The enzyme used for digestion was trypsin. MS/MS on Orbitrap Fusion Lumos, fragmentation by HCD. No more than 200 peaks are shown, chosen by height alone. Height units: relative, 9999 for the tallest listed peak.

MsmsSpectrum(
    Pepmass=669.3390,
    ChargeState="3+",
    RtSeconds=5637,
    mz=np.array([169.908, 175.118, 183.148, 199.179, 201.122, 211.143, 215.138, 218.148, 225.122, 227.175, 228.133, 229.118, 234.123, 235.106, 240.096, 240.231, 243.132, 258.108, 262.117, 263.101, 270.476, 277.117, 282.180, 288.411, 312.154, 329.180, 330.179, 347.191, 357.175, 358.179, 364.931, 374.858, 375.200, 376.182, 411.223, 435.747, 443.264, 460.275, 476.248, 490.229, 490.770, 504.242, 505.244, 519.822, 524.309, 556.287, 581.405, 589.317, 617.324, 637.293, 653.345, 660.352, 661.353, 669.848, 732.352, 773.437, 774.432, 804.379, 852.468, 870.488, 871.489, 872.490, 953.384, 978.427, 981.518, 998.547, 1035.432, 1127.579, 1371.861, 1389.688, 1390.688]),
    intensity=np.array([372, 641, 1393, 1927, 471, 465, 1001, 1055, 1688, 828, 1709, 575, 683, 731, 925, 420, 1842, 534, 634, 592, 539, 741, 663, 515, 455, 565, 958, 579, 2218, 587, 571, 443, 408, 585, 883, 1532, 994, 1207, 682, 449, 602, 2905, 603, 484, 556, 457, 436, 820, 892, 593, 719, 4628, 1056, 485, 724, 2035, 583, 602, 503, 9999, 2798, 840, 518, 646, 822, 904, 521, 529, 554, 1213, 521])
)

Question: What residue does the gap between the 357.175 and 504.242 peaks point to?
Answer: The interval measures 147.067 and matches phenylalanine (F), residue mass 147.068.

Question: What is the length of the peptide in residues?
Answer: The peptide is 17 residues long.

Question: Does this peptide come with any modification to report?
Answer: Yes, record acetylation on the N-terminus.

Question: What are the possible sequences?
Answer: [+42.0106]-SLNFLDFEQPIAELEAK - 99%

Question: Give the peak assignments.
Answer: y8 = 870.49, y6 = 660.35, b4 = 504.24, y8 isotope = 871.49, b3 = 357.18, y7 = 773.44, b2 = 243.13, int LN = 228.13, b2-H2O = 225.12, y8++ = 435.75, int PI-CO = 183.15, y12 = 1389.69, y4 = 460.28, y6 isotope = 661.35, y2 = 218.15, a2 = 215.14, int EQ-H2O = 240.10, y9 = 998.55, b5 = 617.32, int PIAE = 411.22, y8 2nd isotope = 872.49, y9-NH3 = 981.52, y5 = 589.32, int FE = 277.12, int DF-CO = 235.11, b6 = 732.35, int PIAELE = 653.35, int NF-CO = 234.12, a4 = 476.25, int PIA = 282.18, int NF = 262.12, b4 isotope = 505.24, y9-H2O++ = 490.77, int DF = 263.10, b3 isotope = 358.18, int FLD = 376.18, y3 = 347.19, int LD = 229.12, a3 = 329.18, int EQ = 258.11, y10 = 1127.58, y12 isotope = 1390.69, y2-NH3 = 201.12, int PI = 211.14, int NFLD = 490.23, int LNF = 375.20

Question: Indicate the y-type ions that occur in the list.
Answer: y2, y3, y4, y5, y6, y7, y8, y9, y10 and y12.

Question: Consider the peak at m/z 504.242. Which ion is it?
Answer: The peak at m/z 504.242 is assigned to b4, which represents the first 4 residues (SLNF), charge 1+.

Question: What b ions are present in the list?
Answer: b2, b3, b4, b5 and b6.